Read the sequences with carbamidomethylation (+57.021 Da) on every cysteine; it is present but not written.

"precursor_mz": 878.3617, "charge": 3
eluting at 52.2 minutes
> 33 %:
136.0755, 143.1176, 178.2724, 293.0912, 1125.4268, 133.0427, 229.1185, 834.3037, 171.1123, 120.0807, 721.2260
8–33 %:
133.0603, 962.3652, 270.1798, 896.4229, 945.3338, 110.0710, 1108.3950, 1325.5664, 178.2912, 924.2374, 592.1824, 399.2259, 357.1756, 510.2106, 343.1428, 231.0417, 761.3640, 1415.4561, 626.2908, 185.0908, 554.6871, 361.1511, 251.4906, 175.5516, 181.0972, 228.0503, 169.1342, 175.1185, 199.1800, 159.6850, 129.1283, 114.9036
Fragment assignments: immonium Y 136.0755, a2 143.1176, y2 293.0912, y8 1125.4268, immonium C(cam) 133.0427, int. VE 229.1185, y6 834.3037, b2 171.1123, y5 721.2260, y1 133.0603, y7 962.3652, b3 270.1798, y7-NH3 945.3338, y8-NH3 1108.3950, b4 399.2259, int. VEQ 357.1756, int. SIC-H2O 343.1428, int. SIC 361.1511
Call: GIVEQCCTSICSLYQLENYCN + a sodium ion in place of a proton (+21.982 Da) (site open)
Reliability: 90%
Protein: Insulin (INS, P01308)
Protein's organism: Homo sapiens
Precursor neutral mass: 2632.063 Da

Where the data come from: Sampled organism(s): Homo sapiens. The study asks how leader and follower cell subpopulations, isolated from a collectively invading cancer cell population by image-guided selection (SaGA), communicate during cooperative invasion. Conditioned media from the two subpopulations were compared by label-free proteomics to define differences in their secreted proteins. The sample: material: conditioned medium; strain: leader subpopulation. The digesting enzyme was trypsin. Tandem mass spectra were obtained on Thermo Orbitrap Fusion Lumos Tribrid by means of HCD fragmentation.